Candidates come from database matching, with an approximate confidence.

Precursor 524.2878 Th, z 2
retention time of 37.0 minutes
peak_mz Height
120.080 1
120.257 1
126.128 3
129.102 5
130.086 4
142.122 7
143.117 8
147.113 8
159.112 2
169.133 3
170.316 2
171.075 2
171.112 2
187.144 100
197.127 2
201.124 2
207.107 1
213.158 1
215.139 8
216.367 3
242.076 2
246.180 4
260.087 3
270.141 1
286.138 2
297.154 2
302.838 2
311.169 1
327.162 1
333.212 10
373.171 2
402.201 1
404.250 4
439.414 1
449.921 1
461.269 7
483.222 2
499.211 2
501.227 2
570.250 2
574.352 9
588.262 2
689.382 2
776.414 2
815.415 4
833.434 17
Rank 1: TLGSDLGASVK (confident)
Explained intensity: 81%
Backbone bonds with an ion: 9 of 10
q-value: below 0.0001
Protein: Sec-independent protein translocase protein TatA (tatA, B4EWD2)
Protein positions: 27-37
Stretches of unproven order: T1-L2
Ions assigned: 129.102 [y(1)-18], 130.086 [y(1)-17], 143.117 [int LG-28], 147.113 [y(1)], 171.112 [int LG], 187.144 [a(2)], 197.127 [b(2)-18], 215.139 [b(2)], 242.076 [int GSD-18], 246.180 [y(2)], 260.087 [int GSD], 286.138 [int DLG], 333.212 [y(3)], 373.171 [int LGSD], 404.250 [y(4)], 461.269 [y(5)], 574.352 [y(6)], 689.382 [y(7)], 776.414 [y(8)], 815.415 [y(9)-18], 833.434 [y(9)]

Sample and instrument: Species listed for the study: Candida albicans and Proteus mirabilis HI4320. Experimental condition: strain: HI4320; medium: KBM cell culture medium; treatment: none (unconditioned medium); time: 5 h. Peptides were generated by digestion with trypsin. The instrument was Q Exactive HF.